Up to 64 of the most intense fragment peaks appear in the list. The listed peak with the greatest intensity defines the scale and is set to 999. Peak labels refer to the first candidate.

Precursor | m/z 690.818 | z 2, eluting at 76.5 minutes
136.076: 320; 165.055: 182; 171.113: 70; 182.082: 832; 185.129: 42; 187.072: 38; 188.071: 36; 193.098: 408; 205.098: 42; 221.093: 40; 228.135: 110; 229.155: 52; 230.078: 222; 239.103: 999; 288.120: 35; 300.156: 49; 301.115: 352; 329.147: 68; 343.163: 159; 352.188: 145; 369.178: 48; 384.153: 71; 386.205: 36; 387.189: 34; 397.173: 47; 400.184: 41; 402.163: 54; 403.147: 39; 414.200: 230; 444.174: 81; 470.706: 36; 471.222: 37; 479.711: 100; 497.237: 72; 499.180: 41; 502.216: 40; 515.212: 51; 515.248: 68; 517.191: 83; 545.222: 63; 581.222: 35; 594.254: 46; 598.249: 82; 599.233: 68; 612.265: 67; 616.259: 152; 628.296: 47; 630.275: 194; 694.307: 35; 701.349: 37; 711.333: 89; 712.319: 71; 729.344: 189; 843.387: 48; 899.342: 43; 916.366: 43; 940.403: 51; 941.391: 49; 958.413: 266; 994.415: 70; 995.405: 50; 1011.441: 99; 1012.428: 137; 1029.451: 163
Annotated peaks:
- Y immonium, 136.076
- LG internal, 171.113
- y1, 182.082
- AL internal, 185.129
- DA internal, 187.072
- y2-H2O, 221.093
- b2, 228.135
- ND internal, 230.078
- y2, 239.103
- DAT internal, 288.120
- DAL internal, 300.156
- NDA internal, 301.115
- DVN internal, 329.147
- b3, 343.163
- y3, 352.188
- a4, 386.205
- ATDV internal, 387.189
- b4-NH3, 397.173
- VNDA internal, 400.184
- NDAT internal, 402.163
- DATD internal, 403.147
- b4, 414.200
- DVND internal, 444.174
- b5-H2O, 497.237
- b5, 515.248
- b6-H2O, 612.265
- b6, 630.275
- a7, 701.349
- b7-H2O, 711.333
- b7-NH3, 712.319
- b7, 729.344
- b8, 843.387
- b9-H2O, 940.403
- b9-NH3, 941.391
- b9, 958.413
- b10-H2O, 1011.441
- b10-NH3, 1012.428
- b10, 1029.451
Possible peptides:
#1 INDATDVNDALGY (almost certain, 99%)
PTMs: none; Monoisotopic mass: 1379.6205 Da; Intensity explained: 74%; Backbone bonds with an ion: 11 of 12; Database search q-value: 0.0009

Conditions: The sample is from Homo sapiens. The sample: method: Orbitrap Fusion Lumos, chymotrypsin digest, EThcD. The proteins underwent chymotrypsin digestion. Peptides were fragmented with HCD.